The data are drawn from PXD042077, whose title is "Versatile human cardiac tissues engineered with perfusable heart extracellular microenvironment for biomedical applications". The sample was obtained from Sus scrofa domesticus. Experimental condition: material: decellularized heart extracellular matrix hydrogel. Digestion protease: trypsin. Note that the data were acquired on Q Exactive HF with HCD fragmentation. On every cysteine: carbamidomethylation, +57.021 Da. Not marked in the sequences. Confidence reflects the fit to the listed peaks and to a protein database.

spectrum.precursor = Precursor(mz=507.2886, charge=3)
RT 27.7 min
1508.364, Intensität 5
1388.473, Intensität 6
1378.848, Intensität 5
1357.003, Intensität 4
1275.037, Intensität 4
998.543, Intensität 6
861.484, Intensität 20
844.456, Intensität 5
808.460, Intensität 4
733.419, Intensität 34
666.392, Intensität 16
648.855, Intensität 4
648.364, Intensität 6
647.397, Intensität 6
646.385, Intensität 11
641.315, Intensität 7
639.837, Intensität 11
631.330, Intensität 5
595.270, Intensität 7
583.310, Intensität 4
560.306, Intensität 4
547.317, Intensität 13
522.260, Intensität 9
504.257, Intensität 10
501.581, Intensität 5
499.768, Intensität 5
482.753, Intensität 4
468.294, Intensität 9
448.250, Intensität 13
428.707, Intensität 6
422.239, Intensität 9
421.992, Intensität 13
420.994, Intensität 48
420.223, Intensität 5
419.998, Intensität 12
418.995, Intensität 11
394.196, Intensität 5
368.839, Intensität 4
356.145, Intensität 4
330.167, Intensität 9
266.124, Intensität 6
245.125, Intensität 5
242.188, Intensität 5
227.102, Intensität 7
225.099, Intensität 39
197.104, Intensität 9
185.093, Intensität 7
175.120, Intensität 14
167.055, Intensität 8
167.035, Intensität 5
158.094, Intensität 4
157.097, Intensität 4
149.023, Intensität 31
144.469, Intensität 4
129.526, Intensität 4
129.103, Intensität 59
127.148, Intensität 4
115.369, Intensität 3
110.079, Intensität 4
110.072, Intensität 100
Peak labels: 175.12 is y1+, 468.29 is y4+, 666.39 is y6+, 639.84 is y11++, 242.19 is b2+, 158.09 is y1-NH3+, 631.33 is y11-NH3++
Best candidate: KIPEEKEPTPVPR
Reliability: high, 90%
Close rivals: none close
Elemental formula: C68H114N18O21 | Calculated mass: 1518.8406 Da | Precursor error: +2.2 ppm | Bond coverage: 4 of 12 | Neutral mass: 1518.844 Da | Stretches of unproven order: K1-I2, P3-E7, P8-T9, P10-P12
Likely interfering peptide: HSPSIHQSVVSVSR/3 at m/z 507.27, with 225.10 is b2+, 448.25 is y4+, 646.39 is y6+, 733.42 is y7+, 861.48 is y8+, 998.54 is y9+